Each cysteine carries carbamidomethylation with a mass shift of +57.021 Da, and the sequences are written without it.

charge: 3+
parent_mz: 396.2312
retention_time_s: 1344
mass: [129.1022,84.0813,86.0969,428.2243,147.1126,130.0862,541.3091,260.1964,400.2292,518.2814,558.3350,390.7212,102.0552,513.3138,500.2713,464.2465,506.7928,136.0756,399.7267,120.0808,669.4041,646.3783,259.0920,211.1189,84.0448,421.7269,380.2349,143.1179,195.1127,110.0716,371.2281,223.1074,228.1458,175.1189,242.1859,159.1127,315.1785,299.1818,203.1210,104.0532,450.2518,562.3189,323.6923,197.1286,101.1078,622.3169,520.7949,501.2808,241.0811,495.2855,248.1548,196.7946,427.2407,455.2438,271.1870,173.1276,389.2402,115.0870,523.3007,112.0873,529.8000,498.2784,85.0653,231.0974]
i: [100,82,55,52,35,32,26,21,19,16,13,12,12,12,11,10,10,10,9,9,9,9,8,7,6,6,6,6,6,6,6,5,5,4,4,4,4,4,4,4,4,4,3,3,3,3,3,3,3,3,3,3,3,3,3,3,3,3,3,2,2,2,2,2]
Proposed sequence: ARAELKEQ(deam)LK, probability 0.99
Formula: C51H91N15O17
Calculated mass: 1185.6717 Da
Intensity explained: 82%
Cleavages seen: 8 of 9
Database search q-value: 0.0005
Precursor neutral mass: 1185.672 Da
Ions assigned: imm E-H2O (84.04) | imm K-NH3 (84.08) | imm L/I (86.10) | imm K (101.11) | imm E (102.06) | imm R-NH3 (112.09) | y_1-H2O (129.10) | y_1-NH3 (130.09) | y_1 (147.11) | b_2-NH3 (211.12) | b_2 (228.15) | internal EQ(deam)-CO (231.10) | internal EQ(deam)-H2O (241.08) | y_2-H2O (242.19) | internal EQ(deam) (259.09) | y_2 (260.20) | a_3 (271.19) | b_3 (299.18) | y_5-NH3^2+ (315.18) | y_5^2+ (323.69) | y_6-H2O^2+ (371.23) | y_6^2+ (380.23) | y_3 (389.24) | b_7-H2O^2+ (390.72) | b_7^2+ (399.73) | a_4 (400.23) | b_4 (428.22) | b_8-H2O^2+ (455.24) | b_8^2+ (464.25) | y_4-H2O (500.27) | a_5 (513.31) | y_4 (518.28) | b_9^2+ (520.79) | b_5-H2O (523.30) | b_5 (541.31) | y_5 (646.38) | b_6 (669.40)

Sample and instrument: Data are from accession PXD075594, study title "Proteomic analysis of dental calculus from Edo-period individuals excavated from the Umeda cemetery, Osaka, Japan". Sample details: organism: Homo sapiens; material: dental calculus (archaeological). Proteins were digested with trypsin. MS instrument: Q Exactive Plus | fragmentation: HCD.